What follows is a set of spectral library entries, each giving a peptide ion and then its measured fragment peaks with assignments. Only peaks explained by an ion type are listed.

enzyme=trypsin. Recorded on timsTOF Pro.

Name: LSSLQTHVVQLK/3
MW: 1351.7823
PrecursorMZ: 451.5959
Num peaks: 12
270.143 22 b3-H2O
362.224 30 y6++
371.226 48 y3-NH3
388.257 24 y3
487.316 63 y4
524.813 18 y9-NH3++
533.318 20 y9++
547.304 16 b10++
723.441 37 y6
824.484 100 y7
935.516 20 y8-NH3
952.545 16 y8
ID confidence: 0.99

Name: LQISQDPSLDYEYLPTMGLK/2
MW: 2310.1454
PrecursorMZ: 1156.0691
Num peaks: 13
317.216 24 y3
329.180 18 int QIS
355.231 19 b3
442.254 24 b4
570.320 14 b5
646.350 100 y6
685.349 54 b6
759.447 11 y7
869.423 13 b8
922.512 19 y8
982.508 11 b9
1214.591 15 y10
1626.803 9 y14
ID confidence: 0.99